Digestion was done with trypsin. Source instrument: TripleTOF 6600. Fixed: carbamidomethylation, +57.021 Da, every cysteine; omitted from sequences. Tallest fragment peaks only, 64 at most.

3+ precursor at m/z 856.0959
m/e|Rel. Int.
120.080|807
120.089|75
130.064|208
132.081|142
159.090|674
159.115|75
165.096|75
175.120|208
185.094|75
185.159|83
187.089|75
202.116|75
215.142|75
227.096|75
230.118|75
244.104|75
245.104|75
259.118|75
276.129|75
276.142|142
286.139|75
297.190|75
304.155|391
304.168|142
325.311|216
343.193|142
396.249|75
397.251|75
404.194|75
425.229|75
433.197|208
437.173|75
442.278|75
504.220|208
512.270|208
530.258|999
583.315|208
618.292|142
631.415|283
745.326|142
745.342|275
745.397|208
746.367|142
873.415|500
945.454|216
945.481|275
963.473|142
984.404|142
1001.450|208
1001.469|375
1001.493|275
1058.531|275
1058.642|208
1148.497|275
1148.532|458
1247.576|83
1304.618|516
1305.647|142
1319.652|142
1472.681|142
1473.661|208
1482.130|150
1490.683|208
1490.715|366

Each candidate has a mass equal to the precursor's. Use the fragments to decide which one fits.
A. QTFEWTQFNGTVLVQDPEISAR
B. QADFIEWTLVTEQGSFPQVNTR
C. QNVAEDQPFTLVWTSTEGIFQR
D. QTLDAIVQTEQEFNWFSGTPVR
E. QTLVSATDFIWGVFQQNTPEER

Best fit: E

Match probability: 99%
Peak labels: 175.120 [y1+]; 304.168 [y2+]; 433.197 [y3+]; 530.258 [y4+]; 745.342 [y6+]; 873.415 [y7+]; 1001.469 [y8+]; 1148.532 [y9+]; 1247.576 [y10+]; 1304.618 [y11+]; 1490.715 [y12+]; 230.118 [b2+]; 343.193 [b3+]; 442.278 [b4+]; 963.473 [b9+]; 1319.652 [b12+]; 984.404 [y8-NH3+]; 1472.681 [y12-H2O+]; 1473.661 [y12-NH3+]; 425.229 [b4-NH3+]; 512.270 [b5-NH3+]; 583.315 [b6-NH3+]; 945.481 [b9-H2O+]; 1058.531 [b10-H2O+]; 202.116 [a2+]; 215.142 [internal TL]; 244.104 [internal WG]; 404.194 [internal FQQ]; 120.080 [imm F]; 159.090 [imm W]